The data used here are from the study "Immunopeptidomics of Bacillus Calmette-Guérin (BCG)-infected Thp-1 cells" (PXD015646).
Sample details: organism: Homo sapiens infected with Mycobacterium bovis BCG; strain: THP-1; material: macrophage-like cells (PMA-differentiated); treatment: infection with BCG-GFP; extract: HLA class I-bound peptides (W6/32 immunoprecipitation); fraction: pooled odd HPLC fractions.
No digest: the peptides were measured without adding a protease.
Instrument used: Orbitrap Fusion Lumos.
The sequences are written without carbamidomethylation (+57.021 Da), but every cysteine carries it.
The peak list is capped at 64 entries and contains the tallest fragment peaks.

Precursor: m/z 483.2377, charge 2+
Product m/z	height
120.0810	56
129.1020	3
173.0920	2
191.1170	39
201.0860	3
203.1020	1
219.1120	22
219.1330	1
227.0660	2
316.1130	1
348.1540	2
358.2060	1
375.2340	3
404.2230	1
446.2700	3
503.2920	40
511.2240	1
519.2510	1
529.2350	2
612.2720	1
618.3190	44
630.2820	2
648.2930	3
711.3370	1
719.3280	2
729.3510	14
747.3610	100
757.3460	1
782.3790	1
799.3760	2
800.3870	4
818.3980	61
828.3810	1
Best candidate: FAEDGARTV
Confidence: almost certain, 99%
PTMs: none; Monoisotopic mass: 964.4614 Da; Explained intensity: 94%; Protein match: Frizzled-1 (FZD1, Q9UP38); Location: 385-393; Neutral mass: 964.461 Da
Peaks accounted for:
120.0810: imm(F)
173.0920: int AE-CO
191.1170: a2
201.0860: int AE
219.1120: b2
219.1330: y2
316.1130: int AED
348.1540: b3
358.2060: y3-NH3
375.2340: y3
446.2700: y4
503.2920: y5
618.3190: y6
729.3510: y7-H2O
747.3610: y7
800.3870: y8-H2O
818.3980: y8